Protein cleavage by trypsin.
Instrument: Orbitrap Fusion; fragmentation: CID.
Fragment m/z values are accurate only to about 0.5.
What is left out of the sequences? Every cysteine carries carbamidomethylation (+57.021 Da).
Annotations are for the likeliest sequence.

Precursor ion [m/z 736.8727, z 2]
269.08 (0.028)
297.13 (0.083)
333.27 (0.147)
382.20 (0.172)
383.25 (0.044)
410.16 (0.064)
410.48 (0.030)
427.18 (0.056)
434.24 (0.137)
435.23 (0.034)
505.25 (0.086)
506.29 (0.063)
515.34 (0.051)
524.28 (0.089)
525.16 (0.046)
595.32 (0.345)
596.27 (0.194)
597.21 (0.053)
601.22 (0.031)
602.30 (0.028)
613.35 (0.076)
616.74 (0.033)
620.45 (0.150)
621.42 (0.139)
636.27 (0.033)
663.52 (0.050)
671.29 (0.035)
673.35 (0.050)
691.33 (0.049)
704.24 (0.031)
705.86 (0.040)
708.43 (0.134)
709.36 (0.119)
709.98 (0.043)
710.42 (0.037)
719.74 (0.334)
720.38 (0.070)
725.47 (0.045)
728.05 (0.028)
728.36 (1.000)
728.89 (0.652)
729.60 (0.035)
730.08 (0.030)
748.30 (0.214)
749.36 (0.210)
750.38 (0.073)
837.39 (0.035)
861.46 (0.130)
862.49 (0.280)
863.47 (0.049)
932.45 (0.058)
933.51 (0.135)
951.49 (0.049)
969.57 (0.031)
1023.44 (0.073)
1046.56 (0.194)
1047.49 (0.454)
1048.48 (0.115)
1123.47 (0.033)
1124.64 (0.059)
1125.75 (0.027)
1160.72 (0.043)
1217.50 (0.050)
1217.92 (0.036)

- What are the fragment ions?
  333.27 y3, 434.24 y4, 505.25 y5, 620.45 y6, 748.30 y7, 861.46 y8, 932.45 y9, 1046.56 y10, 427.18 b5, 725.47 b8, 297.13 b4-NH3, 410.16 b5-NH3, 524.28 b6-NH3, 595.32 b7-NH3, 708.43 b8-NH3, 951.49 b10-NH3, 1123.47 b12-NH3, 728.36 parent-H2O++, 435.23 y4 isotope

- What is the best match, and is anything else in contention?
  QGAGINALQDATGTR
Chance of being right: 0.99